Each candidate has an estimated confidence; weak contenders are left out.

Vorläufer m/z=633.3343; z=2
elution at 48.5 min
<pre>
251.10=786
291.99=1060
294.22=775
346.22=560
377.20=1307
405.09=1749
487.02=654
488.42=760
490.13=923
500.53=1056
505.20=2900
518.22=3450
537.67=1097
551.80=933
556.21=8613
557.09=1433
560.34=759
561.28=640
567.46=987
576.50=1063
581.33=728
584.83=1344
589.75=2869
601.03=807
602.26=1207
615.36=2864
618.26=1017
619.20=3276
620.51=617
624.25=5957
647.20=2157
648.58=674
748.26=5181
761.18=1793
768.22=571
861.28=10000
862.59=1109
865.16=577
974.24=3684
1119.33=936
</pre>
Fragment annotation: 294.22 [y2+], 505.20 [y4+], 619.20 [y5+], 748.26 [y6+], 861.28 [y7+], 974.24 [y8+], 556.21 [y9++], 584.83 [y10++], 291.99 [b3+], 405.09 [b4+], 518.22 [b5+], 647.20 [b6+], 761.18 [b7+], 1119.33 [b10+], 560.34 [b10++], 602.26 [y5-NH3+], 490.13 [a5+], 624.25 [precursor-H2O++]
Proposed peptide: PGHLLENPNFK
Match probability: 99%
Other candidates: none found
Mods: none
Elemental formula: C58H88N16O16
Monoisotopic mass: 1264.6564 Da
Intensity explained: 71%
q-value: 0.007
From protein: Metabotropic glutamate receptor 1 (Grm1, P97772)
Protein positions: 381-391
Species: Mus musculus
Neutral mass: 1264.654 Da
Peptide ends: one end was not made by the enzyme

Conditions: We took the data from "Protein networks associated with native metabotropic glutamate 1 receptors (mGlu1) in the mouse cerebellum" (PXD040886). The specimen is from Mus musculus. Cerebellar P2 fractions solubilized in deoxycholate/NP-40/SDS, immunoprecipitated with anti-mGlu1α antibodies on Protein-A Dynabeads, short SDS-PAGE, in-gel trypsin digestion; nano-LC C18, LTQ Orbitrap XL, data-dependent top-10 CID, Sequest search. Protein digestion was performed with trypsin. Fragmentation used: CID. MS2 resolution: low (0.5 m/z tolerance).